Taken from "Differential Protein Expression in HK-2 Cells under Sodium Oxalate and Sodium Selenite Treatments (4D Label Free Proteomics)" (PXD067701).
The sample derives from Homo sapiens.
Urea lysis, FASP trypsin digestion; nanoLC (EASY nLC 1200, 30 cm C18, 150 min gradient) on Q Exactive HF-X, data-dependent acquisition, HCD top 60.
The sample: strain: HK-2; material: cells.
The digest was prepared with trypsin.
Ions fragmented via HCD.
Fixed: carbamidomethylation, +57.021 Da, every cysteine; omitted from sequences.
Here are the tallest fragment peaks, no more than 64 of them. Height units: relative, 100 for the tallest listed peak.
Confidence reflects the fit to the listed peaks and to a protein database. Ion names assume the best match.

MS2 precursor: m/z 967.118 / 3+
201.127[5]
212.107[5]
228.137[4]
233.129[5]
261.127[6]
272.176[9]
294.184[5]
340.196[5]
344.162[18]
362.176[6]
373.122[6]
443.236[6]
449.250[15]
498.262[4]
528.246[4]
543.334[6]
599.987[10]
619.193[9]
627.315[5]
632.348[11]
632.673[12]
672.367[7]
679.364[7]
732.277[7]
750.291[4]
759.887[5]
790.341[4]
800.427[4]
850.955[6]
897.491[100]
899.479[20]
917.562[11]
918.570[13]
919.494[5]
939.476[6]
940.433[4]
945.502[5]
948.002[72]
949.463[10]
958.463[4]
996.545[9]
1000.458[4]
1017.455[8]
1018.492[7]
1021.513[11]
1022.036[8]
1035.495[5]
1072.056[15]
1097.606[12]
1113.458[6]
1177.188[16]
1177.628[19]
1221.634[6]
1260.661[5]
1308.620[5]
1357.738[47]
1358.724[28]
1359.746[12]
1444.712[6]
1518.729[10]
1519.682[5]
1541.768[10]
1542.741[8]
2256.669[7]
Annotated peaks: y4-NH3++ at 228.137; y2 at 272.176; int. PYT-H2O at 344.162; int. PYT at 362.176; b3-H2O at 373.122; y8++ at 449.250; y5 at 543.334; b5-H2O at 619.193; y6 at 672.367; y12++ at 679.364; b6-H2O at 732.277; b6 at 750.291; y7 at 800.427; y8 at 897.491; y17-H2O++ at 958.463; y9 at 996.545; y10 at 1097.606; y11 at 1260.661; y12 at 1357.738; y14 at 1541.768
ID: ECTMDLSEFMNPSPYTVPQEASLPR 90%
Modifications: only the fixed ones | Molecular formula: C124H191N31O43S3 | Intensity explained: 40% | Cleavages seen: 11 of 24 | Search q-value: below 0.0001